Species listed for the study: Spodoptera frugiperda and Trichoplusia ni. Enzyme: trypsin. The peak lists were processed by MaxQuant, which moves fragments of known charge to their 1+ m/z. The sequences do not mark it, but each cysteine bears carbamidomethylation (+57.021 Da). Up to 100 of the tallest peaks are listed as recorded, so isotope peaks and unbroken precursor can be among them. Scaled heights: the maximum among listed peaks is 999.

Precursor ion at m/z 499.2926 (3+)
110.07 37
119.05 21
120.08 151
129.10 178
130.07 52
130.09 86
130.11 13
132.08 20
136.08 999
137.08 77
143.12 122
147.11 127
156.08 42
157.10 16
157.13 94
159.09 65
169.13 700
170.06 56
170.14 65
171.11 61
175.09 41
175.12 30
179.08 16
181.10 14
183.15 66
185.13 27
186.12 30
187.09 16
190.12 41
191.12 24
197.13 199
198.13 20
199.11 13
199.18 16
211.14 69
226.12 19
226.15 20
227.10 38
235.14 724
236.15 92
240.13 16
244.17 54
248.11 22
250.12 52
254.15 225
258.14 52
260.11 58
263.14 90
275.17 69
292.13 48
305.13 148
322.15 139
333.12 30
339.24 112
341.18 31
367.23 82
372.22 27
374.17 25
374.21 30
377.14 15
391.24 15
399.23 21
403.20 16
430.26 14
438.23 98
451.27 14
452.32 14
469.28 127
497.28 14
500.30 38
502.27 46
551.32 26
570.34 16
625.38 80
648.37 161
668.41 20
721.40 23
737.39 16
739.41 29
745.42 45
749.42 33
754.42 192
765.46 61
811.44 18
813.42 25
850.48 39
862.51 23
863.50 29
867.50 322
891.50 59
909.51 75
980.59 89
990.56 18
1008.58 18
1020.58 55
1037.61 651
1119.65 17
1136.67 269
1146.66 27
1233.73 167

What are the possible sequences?
- YVPVGLLERPPQK: 99%

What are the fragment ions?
[(136.08, "imm Y"), (235.14, "y4 2+"), (169.13, "internal-VP-CO"), (1037.61, "y9"), (867.50, "y7"), (1136.67, "y10"), (254.15, "internal-PVG"), (197.13, "internal-VP"), (754.42, "y6"), (129.10, "y1-H2O"), (1233.73, "y11"), (147.11, "y1"), (469.28, "y4"), (143.12, "internal-GL-CO"), (263.14, "b2"), (980.59, "y8"), (130.09, "y1-NH3"), (367.23, "internal-PVGL"), (625.38, "y5"), (137.08, "imm Y M+1"), (275.17, "y2"), (170.14, "internal-VP-CO M+1"), (171.11, "internal-GL"), (1020.58, "y9-NH3"), (258.14, "y2-NH3"), (850.48, "y7-NH3"), (372.22, "y3"), (399.23, "internal-LER"), (198.13, "internal-VP M+1"), (226.12, "internal-PQ"), (1119.65, "y10-NH3"), (737.39, "y6-NH3"), (157.10, "internal-VG"), (130.11, "y1-H2O M+1")]

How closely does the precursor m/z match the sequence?
Calc. m/z 499.2926, error +0.1 ppm.